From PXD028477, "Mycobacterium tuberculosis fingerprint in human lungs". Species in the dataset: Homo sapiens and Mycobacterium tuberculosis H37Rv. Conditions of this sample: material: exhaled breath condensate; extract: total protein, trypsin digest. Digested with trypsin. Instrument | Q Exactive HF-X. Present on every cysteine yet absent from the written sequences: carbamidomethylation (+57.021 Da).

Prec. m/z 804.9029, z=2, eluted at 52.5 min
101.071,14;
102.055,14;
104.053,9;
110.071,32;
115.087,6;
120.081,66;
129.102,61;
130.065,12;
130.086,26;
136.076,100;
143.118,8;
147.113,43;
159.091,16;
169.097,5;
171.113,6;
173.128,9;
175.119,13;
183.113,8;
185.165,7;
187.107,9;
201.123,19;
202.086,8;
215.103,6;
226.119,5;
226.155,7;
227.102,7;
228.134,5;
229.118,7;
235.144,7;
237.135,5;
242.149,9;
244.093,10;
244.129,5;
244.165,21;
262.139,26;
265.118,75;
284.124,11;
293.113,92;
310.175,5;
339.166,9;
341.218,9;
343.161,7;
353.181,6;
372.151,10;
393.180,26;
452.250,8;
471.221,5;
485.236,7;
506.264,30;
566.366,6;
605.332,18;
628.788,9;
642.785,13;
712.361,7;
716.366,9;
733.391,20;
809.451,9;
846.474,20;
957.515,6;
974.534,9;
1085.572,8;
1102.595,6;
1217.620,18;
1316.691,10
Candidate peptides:
#1 YEVDQQIQVLMDK: confident, 99%
Modified residues: none; Formula: C70H113N17O24S; Precursor error: +2.9 ppm; Bond coverage: 11 of 12; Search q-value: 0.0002; Protein: Apolipoprotein B-100 (APOB, P04114); Precursor neutral mass: 1607.791 Da; Order taken from the database: Y1-E2
Matched peaks: {"y1": 147.113, "y2": 262.139, "y3": 393.180, "y4": 506.264, "y5": 605.332, "y6": 733.391, "y7": 846.474, "y8": 974.534, "y9": 1102.595, "y10": 1217.620, "y11": 1316.691, "b2": 293.113, "y1-H2O": 129.102, "y1-NH3": 130.086, "y2-H2O": 244.129, "y6-NH3": 716.366, "y8-NH3": 957.515, "y9-NH3": 1085.572, "a2": 265.118, "VD-CO internal": 187.107, "EV-CO internal": 201.123, "VD internal": 215.103, "QV internal": 228.134, "EV internal": 229.118, "QI internal": 242.149, "DQ internal": 244.093, "IQV internal": 341.218, "VDQ internal": 343.161, "DQQ internal": 372.151, "VDQQ internal": 471.221, "DQQI internal": 485.236, "imm Q": 101.071, "imm E": 102.055, "imm M": 104.053, "imm Y": 136.076}